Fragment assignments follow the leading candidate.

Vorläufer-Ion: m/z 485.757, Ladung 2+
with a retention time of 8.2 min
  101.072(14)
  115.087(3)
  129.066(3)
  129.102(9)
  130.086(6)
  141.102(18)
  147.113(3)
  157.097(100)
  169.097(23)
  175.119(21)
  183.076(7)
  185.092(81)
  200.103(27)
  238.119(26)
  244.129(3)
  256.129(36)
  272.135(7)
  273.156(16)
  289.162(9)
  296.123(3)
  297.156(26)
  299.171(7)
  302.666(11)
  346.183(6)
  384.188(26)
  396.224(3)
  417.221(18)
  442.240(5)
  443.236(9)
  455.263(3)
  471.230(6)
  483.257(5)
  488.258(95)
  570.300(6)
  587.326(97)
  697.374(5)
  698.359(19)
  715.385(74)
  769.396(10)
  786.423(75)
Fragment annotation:
m/z 157.097: a(2)
m/z 587.326: y(5)
m/z 488.258: y(4)
m/z 185.092: b(2)
m/z 786.423: y(7)
m/z 715.385: y(6)
m/z 256.129: b(3)
m/z 200.103: int. AQ
m/z 297.156: int. PAQ
m/z 384.188: b(4)
m/z 238.119: b(3)-H2O
m/z 169.097: int. PA
m/z 175.119: y(1)
m/z 698.359: y(6)-NH3
m/z 141.102: int. PA-CO
m/z 417.221: y(3)
m/z 101.072: Imm-Q
m/z 769.396: y(7)-NH3
m/z 289.162: y(2)
m/z 272.135: y(2)-NH3
m/z 299.171: int. AQV
m/z 471.230: y(4)-NH3
m/z 570.300: y(5)-NH3
m/z 483.257: b(5)
m/z 442.240: y(8)²⁺
m/z 455.263: a(5)
m/z 396.224: int. PAQV
Ranked matches:
#1 SPAQVAQNR (99%)
PTMs: none
Formula: C39H67N15O14
Theoretical neutral mass: 969.4992 Da
Intensity explained: 91%
Order not shown by the fragments: none

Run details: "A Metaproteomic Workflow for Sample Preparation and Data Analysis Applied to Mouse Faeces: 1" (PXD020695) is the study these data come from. The sample: organism: mouse gut metagenome; material: faeces. For digestion, trypsin was used. Instrument and fragmentation method: Q Exactive HF, HCD.